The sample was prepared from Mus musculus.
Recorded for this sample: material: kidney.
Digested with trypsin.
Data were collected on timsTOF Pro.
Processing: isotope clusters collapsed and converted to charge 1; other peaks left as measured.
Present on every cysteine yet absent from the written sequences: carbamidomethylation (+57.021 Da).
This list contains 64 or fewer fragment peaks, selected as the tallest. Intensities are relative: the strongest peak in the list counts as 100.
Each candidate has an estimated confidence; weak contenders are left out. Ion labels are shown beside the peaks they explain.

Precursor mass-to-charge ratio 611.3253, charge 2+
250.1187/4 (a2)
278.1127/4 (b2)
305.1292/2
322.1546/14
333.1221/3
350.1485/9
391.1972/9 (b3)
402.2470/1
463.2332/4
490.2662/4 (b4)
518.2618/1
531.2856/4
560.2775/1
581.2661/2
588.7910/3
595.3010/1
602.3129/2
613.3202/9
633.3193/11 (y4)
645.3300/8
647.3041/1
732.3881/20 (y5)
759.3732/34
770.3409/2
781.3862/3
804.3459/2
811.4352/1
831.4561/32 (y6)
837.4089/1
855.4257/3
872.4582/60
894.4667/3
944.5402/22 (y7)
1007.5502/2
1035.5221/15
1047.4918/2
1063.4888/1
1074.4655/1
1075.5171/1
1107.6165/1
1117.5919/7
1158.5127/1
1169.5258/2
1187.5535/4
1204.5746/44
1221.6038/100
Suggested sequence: NYIVVDEK(+86.04)R 90%
Calculated mass: 1220.6401 Da; Precursor error: -3.3 ppm; Share of listed intensity explained: 23%; Cleavages seen: 4 of 8; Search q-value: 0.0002; Source protein: Unconventional myosin-XVIIIa (Myo18a, Q9JMH9); Protein positions: 1135-1143; Precursor neutral mass: 1220.636 Da